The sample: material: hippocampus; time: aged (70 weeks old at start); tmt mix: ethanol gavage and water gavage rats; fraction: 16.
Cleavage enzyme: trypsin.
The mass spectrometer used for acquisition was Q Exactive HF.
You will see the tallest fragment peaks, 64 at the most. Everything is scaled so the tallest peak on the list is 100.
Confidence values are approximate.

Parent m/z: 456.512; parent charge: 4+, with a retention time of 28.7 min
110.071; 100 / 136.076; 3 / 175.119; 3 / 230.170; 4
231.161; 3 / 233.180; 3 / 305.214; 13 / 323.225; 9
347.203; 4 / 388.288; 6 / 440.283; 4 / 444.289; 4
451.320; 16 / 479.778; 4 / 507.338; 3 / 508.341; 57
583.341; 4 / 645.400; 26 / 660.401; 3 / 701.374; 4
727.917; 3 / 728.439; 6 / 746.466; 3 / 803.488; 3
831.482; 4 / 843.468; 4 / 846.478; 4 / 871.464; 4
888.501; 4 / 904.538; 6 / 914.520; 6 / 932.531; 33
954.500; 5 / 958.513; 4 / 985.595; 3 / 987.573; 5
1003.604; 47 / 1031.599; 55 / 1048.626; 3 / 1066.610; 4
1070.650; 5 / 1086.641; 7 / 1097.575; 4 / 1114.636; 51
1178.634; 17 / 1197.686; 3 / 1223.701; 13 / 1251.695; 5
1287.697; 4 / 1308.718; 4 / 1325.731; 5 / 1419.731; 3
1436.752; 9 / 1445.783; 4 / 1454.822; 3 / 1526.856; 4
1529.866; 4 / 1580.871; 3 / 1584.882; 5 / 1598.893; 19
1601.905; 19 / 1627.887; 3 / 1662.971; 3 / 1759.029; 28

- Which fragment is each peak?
  451.320 y1 +K(tmtpro) | 508.341 y2 +G | 645.400 y3 +H | 231.161 b1 2+ +(tmtpro)-R | 831.482 b4 +PC(cam)L | 932.531 b5 +T | 1031.599 b6 +V | 1178.634 b7 +M(ox) | 728.439 y4-CH4SO | 701.374 b3-NH3 | 914.520 b5-H2O | 1114.636 b7-CH4SO | 1251.695 b8-CH4SO | 1308.718 b9-CH4SO | 803.488 a4 | 904.538 a5 | 1003.604 a6 | 110.071 imm. H | 305.214 whole tag

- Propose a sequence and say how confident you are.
  (tmtpro)-RPC(cam)LTVM(ox)HGK(tmtpro)
P(correct): 99%

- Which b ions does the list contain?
  b1, b4, b5, b6 and b7.

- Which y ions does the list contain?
  y1, y2 and y3.